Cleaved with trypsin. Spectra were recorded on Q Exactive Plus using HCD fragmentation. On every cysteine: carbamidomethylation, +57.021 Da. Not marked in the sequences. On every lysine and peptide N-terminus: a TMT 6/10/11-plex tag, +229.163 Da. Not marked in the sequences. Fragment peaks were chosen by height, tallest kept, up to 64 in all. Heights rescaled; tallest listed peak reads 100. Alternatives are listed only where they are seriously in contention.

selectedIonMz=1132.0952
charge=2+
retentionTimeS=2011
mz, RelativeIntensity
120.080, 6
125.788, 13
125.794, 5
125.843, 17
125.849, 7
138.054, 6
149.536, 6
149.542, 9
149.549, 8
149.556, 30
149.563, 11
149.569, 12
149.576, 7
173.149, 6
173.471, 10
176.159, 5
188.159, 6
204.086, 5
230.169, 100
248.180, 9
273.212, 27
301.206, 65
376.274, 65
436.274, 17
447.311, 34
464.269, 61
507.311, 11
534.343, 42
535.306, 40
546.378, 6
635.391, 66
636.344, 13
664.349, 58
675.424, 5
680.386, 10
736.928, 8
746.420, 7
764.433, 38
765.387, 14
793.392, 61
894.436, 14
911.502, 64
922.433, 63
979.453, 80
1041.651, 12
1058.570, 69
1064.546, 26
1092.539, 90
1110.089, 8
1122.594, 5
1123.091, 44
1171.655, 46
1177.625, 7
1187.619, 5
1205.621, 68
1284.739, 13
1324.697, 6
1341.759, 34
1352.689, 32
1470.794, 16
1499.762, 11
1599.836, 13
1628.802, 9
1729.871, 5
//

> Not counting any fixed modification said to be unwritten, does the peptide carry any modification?
No modifications to list.

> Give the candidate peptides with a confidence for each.
AYAEEEGLLFFETSAK
ID confidence: very strong, 99%

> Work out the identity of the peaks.
y1: 376.274
y2: 447.311
y3: 534.343
y4: 635.391
y5: 764.433
y6: 911.502
y7: 1058.570
y8: 1171.655
y9: 1284.739
y10: 1341.759
y11: 1470.794
y12: 1599.836
b1: 301.206
b2: 464.269
b3: 535.306
b4: 664.349
b5: 793.392
b6: 922.433
b7: 979.453
b8: 1092.539
b9: 1205.621
b10: 1352.689
b11: 1499.762
b12: 1628.802
y5-18: 746.420
b9-18: 1187.619
a1: 273.212
a2: 436.274
a3: 507.311
a6: 894.436
a8: 1064.546
a9: 1177.625
a10: 1324.697
parent-18^2: 1123.091
imm. F: 120.080
whole tag: 230.169

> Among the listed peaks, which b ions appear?
b1, b2, b3, b4, b5, b6, b7, b8, b9, b10, b11 and b12.

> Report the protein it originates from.
Vacuolar protein sorting-associated protein 21-like protein (CTHT_0070620, G0SHN0, Chaetomium thermophilum), residues 171 to 186.

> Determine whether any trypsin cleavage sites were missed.
No site was missed.

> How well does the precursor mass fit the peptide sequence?
From the calculated m/z, 1132.0986, an error of -3.0 ppm follows.